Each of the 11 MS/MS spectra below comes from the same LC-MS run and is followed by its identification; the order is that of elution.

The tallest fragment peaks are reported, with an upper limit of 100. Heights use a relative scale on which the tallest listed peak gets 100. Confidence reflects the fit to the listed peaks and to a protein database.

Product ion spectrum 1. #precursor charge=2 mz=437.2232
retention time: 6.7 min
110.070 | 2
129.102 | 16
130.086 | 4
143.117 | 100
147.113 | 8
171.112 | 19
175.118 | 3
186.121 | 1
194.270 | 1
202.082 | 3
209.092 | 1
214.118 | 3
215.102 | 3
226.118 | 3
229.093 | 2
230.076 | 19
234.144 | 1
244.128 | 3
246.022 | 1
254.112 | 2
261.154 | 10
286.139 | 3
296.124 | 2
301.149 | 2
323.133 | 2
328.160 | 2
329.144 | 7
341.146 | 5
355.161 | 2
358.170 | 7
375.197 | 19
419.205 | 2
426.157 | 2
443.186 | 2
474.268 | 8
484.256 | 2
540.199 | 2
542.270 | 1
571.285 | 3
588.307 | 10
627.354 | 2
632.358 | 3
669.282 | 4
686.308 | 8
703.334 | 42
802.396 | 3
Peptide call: AVDNVNNK [0.99]
Interpreted peaks: 129.10 y1-H2O; 130.09 y1-NH3; 143.12 a2; 147.11 y1; 171.11 b2; 186.12 int NV-CO; 202.08 int DN-CO; 214.12 int NV; 215.10 int VD; 229.09 int NN; 230.08 int DN; 244.13 y2-NH3; 261.15 y2; 286.14 b3; 328.16 int NVN; 329.14 int VDN; 358.17 y3-NH3; 375.20 y3; 443.19 int DNVN; 474.27 y4; 571.29 y5-NH3; 588.31 y5; 686.31 y6-NH3; 703.33 y6; 802.40 y7

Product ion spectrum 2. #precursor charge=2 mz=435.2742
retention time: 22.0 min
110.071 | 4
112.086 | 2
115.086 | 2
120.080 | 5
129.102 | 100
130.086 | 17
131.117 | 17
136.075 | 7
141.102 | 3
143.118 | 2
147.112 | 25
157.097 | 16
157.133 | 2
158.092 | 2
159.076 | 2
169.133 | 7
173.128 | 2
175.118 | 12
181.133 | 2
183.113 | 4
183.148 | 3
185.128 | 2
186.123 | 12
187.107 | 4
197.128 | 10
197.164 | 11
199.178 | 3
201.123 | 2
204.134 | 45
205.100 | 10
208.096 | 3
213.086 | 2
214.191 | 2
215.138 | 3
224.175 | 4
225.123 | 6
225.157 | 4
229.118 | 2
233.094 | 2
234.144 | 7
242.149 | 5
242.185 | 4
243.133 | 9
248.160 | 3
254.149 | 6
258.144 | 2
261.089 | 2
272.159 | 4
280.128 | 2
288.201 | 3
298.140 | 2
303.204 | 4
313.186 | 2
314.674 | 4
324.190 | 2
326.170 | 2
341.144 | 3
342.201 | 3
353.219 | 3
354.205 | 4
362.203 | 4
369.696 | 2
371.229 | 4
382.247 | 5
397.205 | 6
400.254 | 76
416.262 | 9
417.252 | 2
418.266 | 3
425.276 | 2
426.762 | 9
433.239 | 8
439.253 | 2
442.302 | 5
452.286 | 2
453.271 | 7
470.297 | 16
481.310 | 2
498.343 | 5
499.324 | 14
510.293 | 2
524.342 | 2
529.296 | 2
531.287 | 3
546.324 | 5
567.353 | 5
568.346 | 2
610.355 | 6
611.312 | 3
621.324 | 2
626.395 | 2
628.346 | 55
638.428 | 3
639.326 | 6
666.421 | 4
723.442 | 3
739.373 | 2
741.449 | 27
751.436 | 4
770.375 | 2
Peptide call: KLEVPVGK [0.99]
Interpreted peaks: 129.10 y1-H2O; 130.09 y1-NH3; 147.11 y1; 186.12 y2-H2O; 187.11 y2-NH3; 204.13 y2; 214.19 a2; 224.18 b2-H2O; 225.16 b2-NH3; 242.19 b2; 254.15 int PVG; 303.20 y3; 324.19 int LEV-H2O; 326.17 int EVP; 342.20 int LEV; 353.22 b3-H2O; 354.21 b3-NH3; 371.23 b3; 382.25 y4-H2O; 400.25 y4; 426.76 p-NH3^2; 439.25 int LEVP; 442.30 a4; 452.29 b4-H2O; 453.27 b4-NH3; 470.30 b4; 499.32 y5; 567.35 b5; 610.36 y6-H2O; 666.42 b6; 723.44 b7; 741.45 y7

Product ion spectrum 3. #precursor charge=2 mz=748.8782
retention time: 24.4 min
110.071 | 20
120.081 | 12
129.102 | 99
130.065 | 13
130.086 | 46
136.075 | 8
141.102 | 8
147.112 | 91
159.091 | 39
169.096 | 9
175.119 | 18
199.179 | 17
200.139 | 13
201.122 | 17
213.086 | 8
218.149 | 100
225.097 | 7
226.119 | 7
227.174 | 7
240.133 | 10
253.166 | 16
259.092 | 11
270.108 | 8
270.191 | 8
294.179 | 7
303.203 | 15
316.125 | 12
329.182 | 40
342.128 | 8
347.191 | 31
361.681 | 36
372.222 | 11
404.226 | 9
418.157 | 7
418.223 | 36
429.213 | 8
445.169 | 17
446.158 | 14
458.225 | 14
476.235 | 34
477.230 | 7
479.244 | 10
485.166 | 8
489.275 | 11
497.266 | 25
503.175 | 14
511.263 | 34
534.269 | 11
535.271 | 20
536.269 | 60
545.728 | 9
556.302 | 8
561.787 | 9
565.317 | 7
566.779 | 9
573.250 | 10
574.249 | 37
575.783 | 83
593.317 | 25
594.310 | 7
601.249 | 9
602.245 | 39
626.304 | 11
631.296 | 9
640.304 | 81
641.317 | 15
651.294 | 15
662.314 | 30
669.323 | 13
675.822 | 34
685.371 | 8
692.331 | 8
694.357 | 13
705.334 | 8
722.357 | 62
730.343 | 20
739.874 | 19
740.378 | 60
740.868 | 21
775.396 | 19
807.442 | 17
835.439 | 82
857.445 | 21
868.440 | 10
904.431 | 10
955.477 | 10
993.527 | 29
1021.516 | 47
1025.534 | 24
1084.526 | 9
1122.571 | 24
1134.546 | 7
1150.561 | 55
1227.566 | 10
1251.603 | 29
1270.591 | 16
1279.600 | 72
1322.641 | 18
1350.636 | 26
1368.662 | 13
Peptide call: IREGHELWEEAK [0.99]
Interpreted peaks: 110.07 immonium H; 129.10 y1-H2O; 130.09 y1-NH3; 147.11 y1; 159.09 immonium W; 200.14 y2-H2O; 201.12 y2-NH3; 218.15 y2; 253.17 b2-NH3; 259.09 int EE; 270.19 b2; 316.13 int WE; 329.18 y3-H2O; 347.19 y3; 361.68 b6^2; 418.22 b7^2; 429.21 int ELW; 445.17 int WEE; 458.23 y4-H2O; 476.24 y4; 511.26 b8^2; 565.32 a5; 566.78 b9-H2O^2; 575.78 b9^2; 593.32 b5; 631.30 b10-H2O^2; 640.30 b10^2; 662.31 y5; 675.82 b11^2; 692.33 y11^2; 694.36 a6; 705.33 b6-NH3; 722.36 b6; 739.87 p-H2O^2; 775.40 y6; 807.44 a7; 835.44 b7; 904.43 y7; 993.53 a8; 1021.52 b8; 1122.57 a9; 1150.56 b9; 1227.57 y10; 1251.60 a10; 1279.60 b10; 1322.64 a11; 1350.64 b11

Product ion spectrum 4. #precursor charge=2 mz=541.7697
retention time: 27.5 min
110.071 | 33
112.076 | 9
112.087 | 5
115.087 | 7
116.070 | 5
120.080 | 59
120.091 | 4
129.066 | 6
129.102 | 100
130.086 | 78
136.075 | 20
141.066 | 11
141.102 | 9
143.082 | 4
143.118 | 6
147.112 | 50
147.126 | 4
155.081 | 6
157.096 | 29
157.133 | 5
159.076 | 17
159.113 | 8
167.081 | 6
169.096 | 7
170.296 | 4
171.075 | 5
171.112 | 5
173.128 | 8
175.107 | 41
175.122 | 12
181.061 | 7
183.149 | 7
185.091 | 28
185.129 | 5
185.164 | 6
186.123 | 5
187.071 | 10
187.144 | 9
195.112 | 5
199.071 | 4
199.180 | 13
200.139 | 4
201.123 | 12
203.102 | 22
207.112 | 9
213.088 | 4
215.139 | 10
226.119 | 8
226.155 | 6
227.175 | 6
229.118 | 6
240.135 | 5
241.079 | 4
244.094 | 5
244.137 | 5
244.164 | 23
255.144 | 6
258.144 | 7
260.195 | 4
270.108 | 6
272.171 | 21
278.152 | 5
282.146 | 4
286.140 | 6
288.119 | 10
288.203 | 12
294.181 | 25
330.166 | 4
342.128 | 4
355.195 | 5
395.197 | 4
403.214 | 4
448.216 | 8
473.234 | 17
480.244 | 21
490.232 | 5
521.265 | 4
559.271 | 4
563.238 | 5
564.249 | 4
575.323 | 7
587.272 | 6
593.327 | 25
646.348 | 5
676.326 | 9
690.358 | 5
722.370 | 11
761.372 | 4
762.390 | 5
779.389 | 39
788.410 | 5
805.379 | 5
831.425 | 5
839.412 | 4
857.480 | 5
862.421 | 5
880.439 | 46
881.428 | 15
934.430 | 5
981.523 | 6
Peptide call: TTTGELGEFK [0.99]
Interpreted peaks: 120.08 immonium F; 129.10 y1-H2O; 130.09 y1-NH3; 147.11 y1; 175.11 a2; 185.09 b2-H2O; 203.10 b2; 270.11 int TGE-H2O; 286.14 b3-H2O; 288.12 int TGE; 294.18 y2; 480.24 y4; 593.33 y5; 722.37 y6; 779.39 y7; 862.42 y8-H2O; 880.44 y8

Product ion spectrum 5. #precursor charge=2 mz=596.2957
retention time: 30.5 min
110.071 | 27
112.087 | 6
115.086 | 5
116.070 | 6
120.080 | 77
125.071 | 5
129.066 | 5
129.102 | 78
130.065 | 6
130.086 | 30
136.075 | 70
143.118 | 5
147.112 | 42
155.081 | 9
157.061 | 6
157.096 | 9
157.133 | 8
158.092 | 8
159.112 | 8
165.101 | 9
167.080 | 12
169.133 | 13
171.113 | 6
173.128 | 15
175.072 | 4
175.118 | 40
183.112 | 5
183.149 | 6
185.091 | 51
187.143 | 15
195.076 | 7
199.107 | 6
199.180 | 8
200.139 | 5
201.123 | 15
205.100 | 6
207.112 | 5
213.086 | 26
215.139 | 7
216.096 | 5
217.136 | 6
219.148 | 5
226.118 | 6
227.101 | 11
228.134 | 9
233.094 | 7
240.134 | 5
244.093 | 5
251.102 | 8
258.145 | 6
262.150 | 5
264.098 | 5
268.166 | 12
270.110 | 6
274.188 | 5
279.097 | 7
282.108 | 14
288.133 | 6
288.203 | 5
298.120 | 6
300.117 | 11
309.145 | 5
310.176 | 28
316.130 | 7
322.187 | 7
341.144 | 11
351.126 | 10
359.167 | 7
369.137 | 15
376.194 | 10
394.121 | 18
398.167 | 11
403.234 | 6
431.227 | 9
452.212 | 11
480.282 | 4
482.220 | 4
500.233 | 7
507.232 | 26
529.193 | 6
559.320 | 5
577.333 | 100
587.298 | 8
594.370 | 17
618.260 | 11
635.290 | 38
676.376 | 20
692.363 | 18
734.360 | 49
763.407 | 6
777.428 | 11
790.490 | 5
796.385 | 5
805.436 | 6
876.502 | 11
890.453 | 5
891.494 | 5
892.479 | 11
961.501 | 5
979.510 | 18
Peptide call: DPSSIDPGIYK [0.99]
Interpreted peaks: 129.10 y1-H2O; 130.09 y1-NH3; 136.08 immonium Y; 147.11 y1; 185.09 a2; 195.08 b2-H2O; 213.09 b2; 268.17 int PGI; 270.11 int DPG; 282.11 b3-H2O; 300.12 b3; 310.18 y2; 369.14 b4-H2O; 431.23 int PGIY; 480.28 y4; 482.22 b5-H2O; 500.23 b5; 577.33 y5; 587.30 p-H2O^2; 692.36 y6; 805.44 y7; 892.48 y8; 961.50 y9-H2O; 979.51 y9

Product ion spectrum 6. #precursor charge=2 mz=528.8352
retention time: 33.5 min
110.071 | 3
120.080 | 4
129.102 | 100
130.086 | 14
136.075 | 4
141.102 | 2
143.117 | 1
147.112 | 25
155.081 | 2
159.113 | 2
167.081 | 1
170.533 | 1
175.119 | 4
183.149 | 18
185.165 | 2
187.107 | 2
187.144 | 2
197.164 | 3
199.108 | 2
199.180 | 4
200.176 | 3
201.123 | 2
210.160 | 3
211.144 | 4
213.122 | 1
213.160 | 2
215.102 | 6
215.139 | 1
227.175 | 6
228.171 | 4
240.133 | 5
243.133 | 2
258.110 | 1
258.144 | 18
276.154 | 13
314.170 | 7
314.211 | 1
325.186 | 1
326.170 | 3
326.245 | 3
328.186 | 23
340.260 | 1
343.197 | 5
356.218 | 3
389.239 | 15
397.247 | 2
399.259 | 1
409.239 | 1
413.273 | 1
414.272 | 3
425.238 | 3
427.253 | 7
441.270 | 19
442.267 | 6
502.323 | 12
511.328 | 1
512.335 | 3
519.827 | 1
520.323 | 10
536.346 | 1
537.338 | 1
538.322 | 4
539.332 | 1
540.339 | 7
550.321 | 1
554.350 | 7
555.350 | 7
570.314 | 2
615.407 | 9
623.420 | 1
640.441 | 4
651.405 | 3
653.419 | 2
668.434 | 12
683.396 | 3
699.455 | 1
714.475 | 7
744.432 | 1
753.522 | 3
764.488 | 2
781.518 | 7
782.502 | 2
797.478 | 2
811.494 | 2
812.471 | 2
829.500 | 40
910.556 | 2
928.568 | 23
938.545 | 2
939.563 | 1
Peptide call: KVDVLLLEK [0.99]
Interpreted peaks: 129.10 y1-H2O; 130.09 y1-NH3; 147.11 y1; 185.17 int VL-CO; 187.11 int VD-CO; 199.18 int LL-CO; 200.18 a2; 210.16 b2-H2O; 211.14 b2-NH3; 213.12 b4-NH3^2; 213.16 int VL; 215.10 int VD; 215.14 int LE-CO; 227.18 int LL; 228.17 b2; 243.13 int LE; 258.14 y2-H2O; 276.15 y2; 314.17 int VDV; 325.19 b3-H2O; 326.17 b3-NH3; 326.25 int VLL; 328.19 int DVL; 340.26 int LLL; 343.20 b3; 356.22 int LLE; 389.24 y3; 414.27 a4; 425.24 b4-NH3; 427.25 int VDVL; 441.27 int DVLL; 442.27 b4; 502.32 y4; 519.83 p-H2O^2; 520.32 p-NH3^2; 537.34 b5-H2O; 538.32 b5-NH3; 555.35 b5; 615.41 y5; 640.44 a6; 651.41 b6-NH3; 668.43 b6; 714.48 y6; 753.52 a7; 764.49 b7-NH3; 781.52 b7; 811.49 y7-H2O; 812.47 y7-NH3; 829.50 y7; 910.56 b8; 928.57 y8

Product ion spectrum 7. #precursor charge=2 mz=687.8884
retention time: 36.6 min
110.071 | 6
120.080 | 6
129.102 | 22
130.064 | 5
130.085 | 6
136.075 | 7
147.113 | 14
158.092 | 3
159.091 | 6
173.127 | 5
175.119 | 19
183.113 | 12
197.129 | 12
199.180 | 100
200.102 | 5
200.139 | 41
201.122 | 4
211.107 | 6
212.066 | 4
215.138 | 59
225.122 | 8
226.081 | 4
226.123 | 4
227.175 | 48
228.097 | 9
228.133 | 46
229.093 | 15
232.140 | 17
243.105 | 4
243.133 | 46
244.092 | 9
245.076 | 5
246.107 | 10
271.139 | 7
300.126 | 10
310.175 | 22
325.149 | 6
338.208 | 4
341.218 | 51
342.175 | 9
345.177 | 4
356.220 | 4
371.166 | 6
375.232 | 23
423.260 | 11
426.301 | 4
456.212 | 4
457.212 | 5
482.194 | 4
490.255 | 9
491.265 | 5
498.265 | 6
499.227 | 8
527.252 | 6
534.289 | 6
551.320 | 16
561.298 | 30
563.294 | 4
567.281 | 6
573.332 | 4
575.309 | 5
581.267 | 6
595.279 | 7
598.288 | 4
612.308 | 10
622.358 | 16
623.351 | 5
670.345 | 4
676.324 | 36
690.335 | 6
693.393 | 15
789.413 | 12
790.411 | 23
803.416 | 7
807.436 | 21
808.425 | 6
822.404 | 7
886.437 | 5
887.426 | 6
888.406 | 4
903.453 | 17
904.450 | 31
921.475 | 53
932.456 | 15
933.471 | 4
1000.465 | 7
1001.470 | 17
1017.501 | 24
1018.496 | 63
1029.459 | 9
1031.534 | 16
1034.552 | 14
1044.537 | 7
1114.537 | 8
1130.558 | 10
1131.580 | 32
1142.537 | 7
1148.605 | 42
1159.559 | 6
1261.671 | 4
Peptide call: IININNAAQIYK [0.99]
Interpreted peaks: 129.10 y1-H2O; 130.09 y1-NH3; 136.08 immonium Y; 147.11 y1; 199.18 a2; 227.18 b2; 271.14 int AAQ; 310.18 y2; 341.22 b3; 342.18 int NIN; 371.17 int NNAA; 423.26 y3; 534.29 y4-NH3; 551.32 y4; 622.36 y5; 693.39 y6; 790.41 y7-NH3; 807.44 y7; 904.45 y8-NH3; 921.48 y8; 1034.55 y9; 1131.58 y10-NH3; 1148.61 y10; 1261.67 y11
Apparently also in the isolation window: ELINNLDADSLR/2 at m/z 686.86, with 175.12 y1; 243.13 b2; 356.22 b3; 375.23 y3; 561.30 y5; 676.32 y6; 789.41 y7; 903.45 y8; 1017.50 y9

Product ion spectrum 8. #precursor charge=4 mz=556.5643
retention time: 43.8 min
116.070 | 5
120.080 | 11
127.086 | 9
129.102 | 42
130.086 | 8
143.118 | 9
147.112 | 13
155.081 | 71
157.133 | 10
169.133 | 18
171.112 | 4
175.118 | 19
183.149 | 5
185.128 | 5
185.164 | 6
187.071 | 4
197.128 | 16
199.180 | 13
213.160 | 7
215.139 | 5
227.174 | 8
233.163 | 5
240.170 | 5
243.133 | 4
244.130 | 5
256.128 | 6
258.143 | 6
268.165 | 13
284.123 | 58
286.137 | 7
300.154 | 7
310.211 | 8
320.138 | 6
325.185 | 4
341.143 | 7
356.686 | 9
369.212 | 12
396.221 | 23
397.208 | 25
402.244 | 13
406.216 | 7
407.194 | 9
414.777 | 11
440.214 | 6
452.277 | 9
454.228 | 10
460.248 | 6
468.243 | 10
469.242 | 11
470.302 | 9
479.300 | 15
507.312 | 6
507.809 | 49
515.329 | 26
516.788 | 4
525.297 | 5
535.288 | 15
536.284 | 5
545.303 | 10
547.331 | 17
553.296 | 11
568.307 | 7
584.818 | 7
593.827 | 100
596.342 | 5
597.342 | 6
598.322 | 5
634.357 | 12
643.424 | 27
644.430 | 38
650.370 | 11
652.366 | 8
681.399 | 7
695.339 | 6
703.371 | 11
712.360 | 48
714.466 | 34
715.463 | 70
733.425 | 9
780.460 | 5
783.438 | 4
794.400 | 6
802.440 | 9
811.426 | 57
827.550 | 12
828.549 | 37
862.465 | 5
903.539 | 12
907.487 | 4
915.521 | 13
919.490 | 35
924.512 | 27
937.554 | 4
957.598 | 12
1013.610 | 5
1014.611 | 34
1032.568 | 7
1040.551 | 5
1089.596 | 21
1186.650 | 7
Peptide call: SGVKPENVIIPGIGEVVKMEK [0.99]
Interpreted peaks: 129.10 y1-H2O; 130.09 y1-NH3; 147.11 y1; 244.13 b3; 258.14 y2-H2O; 268.17 int IPG; 286.14 int GEV; 300.15 int IGE; 325.19 int PGIG; 341.14 int PEN; 356.69 b7^2; 396.22 y11^3; 397.21 b8-H2O^2; 406.22 b8^2; 407.19 y3; 440.21 int PENV; 454.23 int PGIGE; 460.25 y8^2; 469.24 int KPEN; 516.79 y9^2; 535.29 y4; 545.30 y10^2; 553.30 int PENVI; 584.82 y11-H2O^2; 593.83 y11^2; 596.34 b12^2; 598.32 b6; 634.36 y5; 650.37 y12^2; 681.40 b14^2; 695.34 b7-NH3; 712.36 b7; 733.43 y6; 783.44 a8; 794.40 b8-NH3; 811.43 b8; 862.47 y7; 907.49 b9-NH3; 919.49 y8; 924.51 b9; 1032.57 y9; 1089.60 y10; 1186.65 y11

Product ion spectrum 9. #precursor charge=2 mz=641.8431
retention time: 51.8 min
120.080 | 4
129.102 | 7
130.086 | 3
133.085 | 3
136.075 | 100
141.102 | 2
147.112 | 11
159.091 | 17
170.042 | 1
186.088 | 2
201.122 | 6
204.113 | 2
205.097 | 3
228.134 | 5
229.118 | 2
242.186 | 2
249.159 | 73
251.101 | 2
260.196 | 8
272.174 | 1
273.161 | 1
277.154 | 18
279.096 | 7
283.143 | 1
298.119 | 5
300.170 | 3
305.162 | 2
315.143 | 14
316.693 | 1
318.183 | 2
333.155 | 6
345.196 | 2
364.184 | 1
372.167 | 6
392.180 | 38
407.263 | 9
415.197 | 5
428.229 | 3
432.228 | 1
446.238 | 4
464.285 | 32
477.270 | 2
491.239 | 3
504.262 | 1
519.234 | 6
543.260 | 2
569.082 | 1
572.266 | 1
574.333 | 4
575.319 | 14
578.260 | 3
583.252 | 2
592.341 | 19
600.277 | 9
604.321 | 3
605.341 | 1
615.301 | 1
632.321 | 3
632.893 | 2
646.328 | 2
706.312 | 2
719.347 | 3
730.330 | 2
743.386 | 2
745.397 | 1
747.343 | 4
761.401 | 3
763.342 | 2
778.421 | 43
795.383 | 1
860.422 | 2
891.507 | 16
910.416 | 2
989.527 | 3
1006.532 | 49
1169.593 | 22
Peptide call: IYDIWQGFLK [0.99]
Interpreted peaks: 120.08 immonium F; 129.10 y1-H2O; 130.09 y1-NH3; 136.08 immonium Y; 147.11 y1; 159.09 immonium W; 186.09 int QG; 201.12 int DI-CO; 205.10 int GF; 229.12 int DI; 242.19 y2-H2O; 249.16 a2; 251.10 int YD-CO; 260.20 y2; 272.17 int IW-CO; 277.15 b2; 279.10 int YD; 300.17 int IW; 315.14 int WQ; 318.18 int GFL; 333.16 int QGF; 364.18 a3; 372.17 int WQG; 392.18 b3; 407.26 y3; 415.20 int DIW; 428.23 int IWQ; 446.24 int QGFL; 464.29 y4; 519.23 int WQGF; 575.32 y5-NH3; 578.26 int YDIW; 592.34 y5; 761.40 y6-NH3; 778.42 y6; 891.51 y7; 1006.53 y8; 1169.59 y9

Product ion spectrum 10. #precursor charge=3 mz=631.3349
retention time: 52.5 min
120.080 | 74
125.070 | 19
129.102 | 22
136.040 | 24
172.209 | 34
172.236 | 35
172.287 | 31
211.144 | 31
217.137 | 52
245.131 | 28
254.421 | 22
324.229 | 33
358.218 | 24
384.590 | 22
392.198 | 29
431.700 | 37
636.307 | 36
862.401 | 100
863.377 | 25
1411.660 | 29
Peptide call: MIFPIIITTPEC[+71.0371]DLSK [0.90]
Interpreted peaks: 120.08 immonium F; 129.10 y1-H2O; 211.14 int PI; 217.14 a2; 245.13 b2; 324.23 int PII; 392.20 b3; 431.70 y7^2; 636.31 y5; 862.40 y7

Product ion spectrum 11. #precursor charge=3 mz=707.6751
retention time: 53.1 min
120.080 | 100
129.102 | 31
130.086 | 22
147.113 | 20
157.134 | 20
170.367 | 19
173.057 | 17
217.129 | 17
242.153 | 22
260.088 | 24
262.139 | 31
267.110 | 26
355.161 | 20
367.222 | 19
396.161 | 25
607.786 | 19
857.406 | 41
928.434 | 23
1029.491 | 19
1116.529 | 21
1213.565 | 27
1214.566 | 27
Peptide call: GDSLFALGFPSTAGDYFLDK [0.90]
Interpreted peaks: 120.08 immonium F; 129.10 y1-H2O; 130.09 y1-NH3; 147.11 y1; 173.06 b2; 242.15 int ALG; 260.09 b3; 262.14 y2; 355.16 b4-H2O; 857.41 y7; 928.43 y8; 1029.49 y9; 1116.53 y10; 1213.57 y11; 1214.57 y11 M+1

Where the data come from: Peptides were produced with trypsin as the protease. MS2 spectra: HCD, acquired on Orbitrap Exploris 480.